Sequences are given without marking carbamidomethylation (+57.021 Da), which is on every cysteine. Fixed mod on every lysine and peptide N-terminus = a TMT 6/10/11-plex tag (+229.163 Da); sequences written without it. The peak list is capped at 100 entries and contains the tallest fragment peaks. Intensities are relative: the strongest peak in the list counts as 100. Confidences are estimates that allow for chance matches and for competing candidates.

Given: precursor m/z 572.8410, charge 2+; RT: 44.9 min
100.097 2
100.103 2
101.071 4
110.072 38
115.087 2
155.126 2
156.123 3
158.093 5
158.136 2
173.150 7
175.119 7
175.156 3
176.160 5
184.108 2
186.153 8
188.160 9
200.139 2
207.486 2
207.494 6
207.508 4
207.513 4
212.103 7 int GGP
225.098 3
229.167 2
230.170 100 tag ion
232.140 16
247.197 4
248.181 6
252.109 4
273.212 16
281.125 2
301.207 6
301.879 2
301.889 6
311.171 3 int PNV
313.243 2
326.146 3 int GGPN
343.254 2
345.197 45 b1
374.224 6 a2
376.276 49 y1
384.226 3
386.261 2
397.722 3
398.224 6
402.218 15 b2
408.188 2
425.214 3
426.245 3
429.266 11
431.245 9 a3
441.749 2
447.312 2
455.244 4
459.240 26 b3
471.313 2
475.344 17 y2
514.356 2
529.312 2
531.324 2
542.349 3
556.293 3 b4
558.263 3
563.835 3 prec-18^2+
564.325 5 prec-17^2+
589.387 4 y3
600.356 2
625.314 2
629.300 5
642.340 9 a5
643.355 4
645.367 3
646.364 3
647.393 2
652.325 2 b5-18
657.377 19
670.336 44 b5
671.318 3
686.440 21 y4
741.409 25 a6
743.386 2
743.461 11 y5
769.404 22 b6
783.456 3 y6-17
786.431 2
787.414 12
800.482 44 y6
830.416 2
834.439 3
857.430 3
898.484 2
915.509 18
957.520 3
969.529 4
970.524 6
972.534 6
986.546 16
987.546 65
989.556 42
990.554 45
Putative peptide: DGGPNVK
Confidence in the match: 0.99
Modified residues: only the fixed ones
Precursor error: +1.8 ppm
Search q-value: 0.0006
Protein: SWI/SNF complex subunit SMARCC2 (Smarcc2, Q6PDG5)
Position in protein: 7-13
Taxon: Mus musculus
Observed mass: 1143.667 Da
Residues whose order the peaks leave open: none

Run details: Sample: Mus musculus. Conditions of this sample: material: heart; mixed conditions: sexes and strains or genotypes in one TMT set; fraction: 3. Proteins were digested with trypsin. MS instrument: Q Exactive HF | fragmentation: HCD.